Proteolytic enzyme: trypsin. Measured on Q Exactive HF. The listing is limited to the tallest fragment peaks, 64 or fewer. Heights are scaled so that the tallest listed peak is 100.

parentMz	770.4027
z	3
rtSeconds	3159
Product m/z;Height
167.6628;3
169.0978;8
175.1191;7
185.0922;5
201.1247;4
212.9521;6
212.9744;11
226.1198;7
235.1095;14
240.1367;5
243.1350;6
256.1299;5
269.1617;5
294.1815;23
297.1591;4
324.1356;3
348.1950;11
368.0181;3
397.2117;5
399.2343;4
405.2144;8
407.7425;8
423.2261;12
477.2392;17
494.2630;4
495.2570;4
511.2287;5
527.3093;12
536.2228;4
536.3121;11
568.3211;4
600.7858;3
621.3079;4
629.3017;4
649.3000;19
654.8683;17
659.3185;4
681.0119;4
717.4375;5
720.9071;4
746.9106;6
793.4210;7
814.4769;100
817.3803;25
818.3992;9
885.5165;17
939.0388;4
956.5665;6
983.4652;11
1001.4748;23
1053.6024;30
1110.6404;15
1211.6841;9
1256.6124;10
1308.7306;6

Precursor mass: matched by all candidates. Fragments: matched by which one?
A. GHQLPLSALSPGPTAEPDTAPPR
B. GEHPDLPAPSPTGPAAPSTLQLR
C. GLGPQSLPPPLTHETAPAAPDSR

Select B (GEHPDLPAPSPTGPAAPSTLQLR). How many b and y ions match? 2 for A, 18 for B and 1 for C.

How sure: 0.99
Fragment matches: 175.1191 y1, 717.4375 y6, 814.4769 y7, 407.7425 y7++, 885.5165 y8, 956.5665 y9, 1053.6024 y10, 527.3093 y10++, 1110.6404 y11, 1211.6841 y12, 1308.7306 y13, 654.8683 y13++, 746.9106 y15++, 324.1356 b3, 649.3000 b6, 817.3803 b8, 1001.4748 b10, 1256.6124 b13, 399.2343 y3-NH3, 983.4652 b10-H2O, 169.0978 int PA, 185.0922 int PS, 226.1198 int GPA, 240.1367 int PAA, 256.1299 int APS, 297.1591 int GPAA, 397.2117 int DLPA, 423.2261 int PDLP, 494.2630 int PDLPA, 495.2570 int PTGPAA